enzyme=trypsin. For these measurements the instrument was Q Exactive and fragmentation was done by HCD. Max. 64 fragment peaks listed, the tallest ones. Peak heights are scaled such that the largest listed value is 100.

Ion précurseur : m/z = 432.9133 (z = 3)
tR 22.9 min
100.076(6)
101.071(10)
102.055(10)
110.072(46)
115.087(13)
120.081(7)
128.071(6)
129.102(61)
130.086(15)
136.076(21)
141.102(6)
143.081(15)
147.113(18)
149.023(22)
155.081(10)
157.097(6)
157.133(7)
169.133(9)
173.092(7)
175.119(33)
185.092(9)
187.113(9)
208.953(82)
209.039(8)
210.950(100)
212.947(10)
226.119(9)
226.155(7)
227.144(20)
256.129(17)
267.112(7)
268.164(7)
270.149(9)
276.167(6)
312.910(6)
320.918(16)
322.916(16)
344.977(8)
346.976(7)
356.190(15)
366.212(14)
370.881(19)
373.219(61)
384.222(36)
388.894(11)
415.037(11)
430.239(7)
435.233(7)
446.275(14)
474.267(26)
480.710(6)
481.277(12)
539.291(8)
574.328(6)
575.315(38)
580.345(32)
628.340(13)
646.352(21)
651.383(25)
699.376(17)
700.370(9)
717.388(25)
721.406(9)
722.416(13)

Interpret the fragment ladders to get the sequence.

A precursor at m/z 432.9133 with charge 3+ means a neutral mass of 1295.718 Da.

y series, read from the C-terminus, starting from water plus a proton (19.018):
y1 175.119: +156.101 = R
y2 276.167: +101.048 = T
y3 373.219: +97.052 = P
y4 474.267: +101.048 = T
y5 575.315: +101.048 = T
y6 646.352: +71.037 = A
y7 717.388: +71.036 = A
Last y -> MH+ (whole peptide): 579.34 = a gap, left open

The b ions, taken from the N-terminus, build up from a proton (1.007):
b2 226.155: +225.148 = tentatively K + P, order unknown
b4 384.222: +158.067 = tentatively A + S, or G + T, order unknown
b5 481.277: +97.055 = P
b6 580.345: +99.068 = V
b7 651.383: +71.038 = A
b8 722.416: +71.033 = A

Partial sequence: [225.148 Da][158.067 Da]PVAATTPTR.

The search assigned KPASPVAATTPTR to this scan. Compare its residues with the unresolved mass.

KP weighs 225.148, for the gap of 225.148.
AS weighs 158.069, for the gap of 158.067.
Whole peptide: calculated 1295.720 Da, measured 1295.718.

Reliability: confident, 99%
Labelled peaks: 175.119 y1; 187.113 y3^2; 226.155 b2; 256.129 int(PAS); 268.164 int(PVA); 276.167 y2; 356.190 y3-NH3; 366.212 b4-H2O; 373.219 y3; 384.222 b4; 474.267 y4; 481.277 b5; 575.315 y5; 580.345 b6; 628.340 y6-H2O; 646.352 y6; 651.383 b7; 699.376 y7-H2O; 717.388 y7; 722.416 b8